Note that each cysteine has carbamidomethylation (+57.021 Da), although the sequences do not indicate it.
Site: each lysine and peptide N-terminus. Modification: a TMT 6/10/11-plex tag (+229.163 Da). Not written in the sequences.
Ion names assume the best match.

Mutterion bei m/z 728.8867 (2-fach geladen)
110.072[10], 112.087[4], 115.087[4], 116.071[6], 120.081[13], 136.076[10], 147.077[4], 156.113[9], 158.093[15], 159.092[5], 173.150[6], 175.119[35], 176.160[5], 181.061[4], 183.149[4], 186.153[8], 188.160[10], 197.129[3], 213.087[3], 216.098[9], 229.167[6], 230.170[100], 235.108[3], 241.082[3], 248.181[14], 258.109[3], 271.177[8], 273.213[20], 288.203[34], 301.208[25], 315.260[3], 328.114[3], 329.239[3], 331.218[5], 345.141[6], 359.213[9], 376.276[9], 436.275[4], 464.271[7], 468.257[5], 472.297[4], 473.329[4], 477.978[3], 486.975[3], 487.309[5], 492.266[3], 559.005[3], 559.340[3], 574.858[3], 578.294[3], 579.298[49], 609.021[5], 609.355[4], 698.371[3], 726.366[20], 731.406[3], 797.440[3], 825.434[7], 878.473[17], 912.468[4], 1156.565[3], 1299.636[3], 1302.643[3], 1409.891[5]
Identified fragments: 175.119 -> y1 +R, 288.203 -> y2 +L, 731.406 -> y6, 878.473 -> y7 +F, 1156.565 -> y9 +YD, 301.208 -> b1 +A, 464.271 -> b2 +Y, 579.298 -> b3 +D, 726.366 -> b4 +F, 825.434 -> b5 +V, 912.468 -> b6 +S, 158.093 -> y1-NH3, 271.177 -> y2-NH3, 273.213 -> a1, 436.275 -> a2, 698.371 -> a4, 797.440 -> a5, 216.098 -> SQ internal, 258.109 -> QE internal, 345.141 -> SQE internal, 112.087 -> immonium R-NH3, 120.081 -> immonium F, 136.076 -> immonium Y, 230.170 -> cleaved tag
ID: AYDFVSQELR
Match confidence: 99%
Modifications: only the fixed ones | Formula: C63[13C]4H102N15[15N]O20 | Calculated monoisotopic mass: 1455.7561 Da | Intensity explained: 67% | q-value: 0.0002 | Observed mass: 1455.759 Da | Order not fixed by the main ion series: Q7-E8

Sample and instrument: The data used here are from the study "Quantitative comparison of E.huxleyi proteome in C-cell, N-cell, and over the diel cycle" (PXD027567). Origin (species): Emiliania huxleyi. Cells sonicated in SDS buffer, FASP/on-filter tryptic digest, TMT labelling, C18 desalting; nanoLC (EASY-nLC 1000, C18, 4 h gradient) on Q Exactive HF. Digestion protease: trypsin. The instrument was Q Exactive HF, and the fragmentation method was HCD.